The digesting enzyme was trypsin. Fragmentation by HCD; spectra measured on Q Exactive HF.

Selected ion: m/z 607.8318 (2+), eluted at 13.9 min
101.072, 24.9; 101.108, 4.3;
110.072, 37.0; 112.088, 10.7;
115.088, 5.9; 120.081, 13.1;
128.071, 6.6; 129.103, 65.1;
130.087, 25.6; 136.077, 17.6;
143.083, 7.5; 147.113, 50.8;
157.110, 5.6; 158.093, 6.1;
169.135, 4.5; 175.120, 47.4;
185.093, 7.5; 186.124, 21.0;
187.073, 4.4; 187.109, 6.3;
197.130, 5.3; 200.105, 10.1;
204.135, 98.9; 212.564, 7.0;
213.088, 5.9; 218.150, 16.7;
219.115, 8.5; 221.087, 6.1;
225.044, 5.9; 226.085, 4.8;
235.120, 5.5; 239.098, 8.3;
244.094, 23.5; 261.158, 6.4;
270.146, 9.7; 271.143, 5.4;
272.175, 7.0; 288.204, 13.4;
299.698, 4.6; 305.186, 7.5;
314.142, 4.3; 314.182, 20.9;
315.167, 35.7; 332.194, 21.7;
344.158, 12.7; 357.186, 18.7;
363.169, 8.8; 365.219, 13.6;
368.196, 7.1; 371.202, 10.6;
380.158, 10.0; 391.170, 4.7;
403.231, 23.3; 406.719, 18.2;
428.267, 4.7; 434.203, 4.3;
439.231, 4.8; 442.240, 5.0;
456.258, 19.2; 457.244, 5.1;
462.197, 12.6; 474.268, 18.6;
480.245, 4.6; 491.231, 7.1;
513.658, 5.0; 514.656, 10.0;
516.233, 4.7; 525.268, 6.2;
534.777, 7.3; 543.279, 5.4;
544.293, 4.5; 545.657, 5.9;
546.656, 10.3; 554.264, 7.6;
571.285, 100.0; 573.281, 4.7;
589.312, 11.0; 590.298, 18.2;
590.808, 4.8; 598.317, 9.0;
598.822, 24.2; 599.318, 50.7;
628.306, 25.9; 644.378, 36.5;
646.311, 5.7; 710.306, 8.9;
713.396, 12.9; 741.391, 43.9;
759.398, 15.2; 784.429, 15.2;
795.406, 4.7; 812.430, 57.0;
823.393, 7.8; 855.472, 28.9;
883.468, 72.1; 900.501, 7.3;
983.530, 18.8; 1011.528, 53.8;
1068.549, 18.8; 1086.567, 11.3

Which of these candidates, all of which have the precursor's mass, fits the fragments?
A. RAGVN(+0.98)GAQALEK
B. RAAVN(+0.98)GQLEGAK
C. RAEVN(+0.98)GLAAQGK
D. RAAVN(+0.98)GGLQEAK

Result: C, RAEVN(+0.98)GLAAQGK. b and y ions with a match: 3 for A, 4 for B, 20 for C and 4 for D.

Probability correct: 99%
Peak labels:
101.072: imm Q
101.108: imm K
112.088: imm R-NH3
115.088: internal AA-CO
129.103: y(1)-H2O
130.087: y(1)-NH3
143.083: internal AA
147.113: y(1)
186.124: y(2)-H2O
187.109: y(2)-NH3
200.105: internal AQ
204.135: y(2)
271.143: internal AAQ
314.182: y(3)-H2O
315.167: y(3)-NH3
332.194: y(3)
357.186: b(3)
371.202: b(7)++
403.231: y(4)
406.719: b(8)++
439.231: b(4)-NH3
442.240: b(9)++
456.258: b(4)
457.244: y(5)-NH3
474.268: y(5)
534.777: b(11)++
554.264: b(5)-NH3
571.285: b(5)
598.822: p-H2O++
599.318: p-NH3++
628.306: b(6)
644.378: y(7)
713.396: a(7)
741.391: b(7)
759.398: y(8)
784.429: a(8)
795.406: b(8)-NH3
812.430: b(8)
855.472: a(9)
883.468: b(9)
983.530: a(10)
1011.528: b(10)
1068.549: b(11)